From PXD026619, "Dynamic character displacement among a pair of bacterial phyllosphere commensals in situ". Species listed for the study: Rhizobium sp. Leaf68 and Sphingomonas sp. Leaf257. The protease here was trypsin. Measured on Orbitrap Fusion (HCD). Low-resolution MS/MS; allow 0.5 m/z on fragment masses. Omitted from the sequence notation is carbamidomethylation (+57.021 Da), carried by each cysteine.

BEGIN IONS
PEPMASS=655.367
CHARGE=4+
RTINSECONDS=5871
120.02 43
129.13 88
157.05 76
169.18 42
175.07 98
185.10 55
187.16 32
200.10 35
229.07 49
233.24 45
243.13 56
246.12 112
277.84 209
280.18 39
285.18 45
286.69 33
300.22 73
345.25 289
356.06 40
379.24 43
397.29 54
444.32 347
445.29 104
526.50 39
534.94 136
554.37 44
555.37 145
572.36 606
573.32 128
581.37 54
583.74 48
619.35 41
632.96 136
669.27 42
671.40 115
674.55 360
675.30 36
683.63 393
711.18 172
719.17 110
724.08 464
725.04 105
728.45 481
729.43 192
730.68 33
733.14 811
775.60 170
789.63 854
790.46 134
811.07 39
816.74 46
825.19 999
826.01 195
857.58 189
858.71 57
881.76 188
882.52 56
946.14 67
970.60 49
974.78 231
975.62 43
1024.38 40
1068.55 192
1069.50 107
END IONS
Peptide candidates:
1. LFQDDGRHVPVTVLALEGVQVVAR (confident)
Mods: none; Chemical formula: C117H192N34O34; Order taken from the database: L1-D5, G6-V9, P10-V11
Ion assignments: {"immonium F": 120.02, "y_1-H2O+": 157.05, "y_1+": 175.07, "a_2+": 233.24, "b_2-H2O+": 243.13, "y_2+": 246.12, "y_5++": 286.69, "y_3+": 345.25, "y_4+": 444.32, "y_4+ isotope": 445.29, "b_9++": 534.94, "y_5-H2O+": 554.37, "y_5-NH3+": 555.37, "y_5+": 572.36, "y_5+ isotope": 573.32, "b_5+": 619.35, "b_11++": 632.96, "y_6+": 671.40, "b_12-H2O++": 674.55, "b_12++": 683.63, "b_13-H2O++": 724.08, "y_7+": 728.45, "y_7+ isotope": 729.43, "b_13++": 733.14, "b_14++": 789.63, "b_15++": 825.19, "y_8+": 857.58, "y_8+ isotope": 858.71, "b_16++": 881.76, "b_17++": 946.14, "y_9+": 970.60, "b_18++": 974.78, "b_9+": 1068.55, "b_9+ isotope": 1069.50}